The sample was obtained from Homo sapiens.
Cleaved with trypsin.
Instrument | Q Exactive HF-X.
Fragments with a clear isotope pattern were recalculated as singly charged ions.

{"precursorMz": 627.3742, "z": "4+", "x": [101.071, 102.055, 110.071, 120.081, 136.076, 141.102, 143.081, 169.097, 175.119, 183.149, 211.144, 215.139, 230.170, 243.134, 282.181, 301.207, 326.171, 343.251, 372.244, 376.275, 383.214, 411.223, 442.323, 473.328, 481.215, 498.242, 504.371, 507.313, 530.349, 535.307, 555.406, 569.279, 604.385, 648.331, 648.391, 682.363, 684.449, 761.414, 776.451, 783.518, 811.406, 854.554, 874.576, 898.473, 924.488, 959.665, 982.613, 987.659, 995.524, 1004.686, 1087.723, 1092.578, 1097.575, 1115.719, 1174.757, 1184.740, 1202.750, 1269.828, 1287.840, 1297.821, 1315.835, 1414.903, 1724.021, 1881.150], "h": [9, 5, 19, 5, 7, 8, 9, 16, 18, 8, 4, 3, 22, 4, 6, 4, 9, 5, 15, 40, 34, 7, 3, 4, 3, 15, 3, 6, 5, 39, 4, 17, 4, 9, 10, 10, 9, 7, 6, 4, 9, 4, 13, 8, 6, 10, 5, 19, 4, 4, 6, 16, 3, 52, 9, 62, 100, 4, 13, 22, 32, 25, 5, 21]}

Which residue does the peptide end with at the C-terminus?
R (arginine).

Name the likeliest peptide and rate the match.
{"[+229.1629]-K[+229.1629]ISSIQSIVPALEIAN[+0.9840]AHR": "confident, 98%"}

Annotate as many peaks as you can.
101.071 -> imm(Q); 102.055 -> imm(E); 110.071 -> imm(H); 141.102 -> int. PA-28; 169.097 -> int. PA; 175.119 -> y_1; 215.139 -> int. LE-28; 230.170 -> cleaved tag; 243.134 -> int. LE; 282.181 -> int. PAL; 383.214 -> y_3; 411.223 -> int. PALE; 481.215 -> y_4-17; 498.242 -> y_4; 569.279 -> y_5; 682.363 -> y_6; 811.406 -> y_7; 874.576 -> b_4; 924.488 -> y_8; 959.665 -> a_5; 987.659 -> b_5; 995.524 -> y_9; 1087.723 -> a_6; 1092.578 -> y_10; 1115.719 -> b_6; 1174.757 -> a_7; 1184.740 -> b_7-18; 1202.750 -> b_7; 1287.840 -> a_8; 1297.821 -> b_8-18; 1315.835 -> b_8; 1414.903 -> b_9

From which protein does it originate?
60 kDa heat shock protein, mitochondrial (HSPD1, P10809), residues 250 to 268.

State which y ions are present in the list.
y1, y3, y4, y5, y6, y7, y8, y9 and y10.